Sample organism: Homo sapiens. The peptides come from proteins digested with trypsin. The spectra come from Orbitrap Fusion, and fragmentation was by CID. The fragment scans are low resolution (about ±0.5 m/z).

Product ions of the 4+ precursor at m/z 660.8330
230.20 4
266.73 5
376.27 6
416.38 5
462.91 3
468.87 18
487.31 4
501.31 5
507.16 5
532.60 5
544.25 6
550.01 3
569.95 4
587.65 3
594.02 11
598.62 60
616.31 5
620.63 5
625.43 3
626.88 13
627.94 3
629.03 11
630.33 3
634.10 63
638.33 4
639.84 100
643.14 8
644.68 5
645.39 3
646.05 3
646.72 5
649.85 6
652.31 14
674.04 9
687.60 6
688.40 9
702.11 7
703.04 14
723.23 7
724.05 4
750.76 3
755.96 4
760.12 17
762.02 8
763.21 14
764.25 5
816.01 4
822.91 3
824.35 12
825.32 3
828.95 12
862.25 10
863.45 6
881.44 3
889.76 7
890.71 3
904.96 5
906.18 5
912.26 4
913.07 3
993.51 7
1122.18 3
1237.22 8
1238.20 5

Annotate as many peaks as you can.
y1 (376.27), y9++ (598.62), y12++ (760.12), y13++ (824.35), y14++ (889.76), y15+++ (626.88), b4 (763.21), b5 (862.25), b6 (993.51), b8 (1237.22), b9++ (687.60), b10++ (723.23), b14++ (912.26), y11+++ or b2-H2O (468.87), b3 or y10++ (634.10), b4 isotope (764.25), b8 isotope (1238.20)

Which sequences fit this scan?
[+229.1629]-QEFEVMEDHAGTYGLGDRK[+229.1629]
How sure: 99%
Competing matches: none

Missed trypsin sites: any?
It contains 1, located after R18.

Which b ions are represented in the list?
b4, b5, b6, b8, b9, b10 and b14.

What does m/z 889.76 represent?
mz=889.76; ion=y14++; description=the last 14 residues (MEDHAGTYGLGDRK), charge 2+

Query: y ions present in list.
y1, y9, y12, y13, y14 and y15.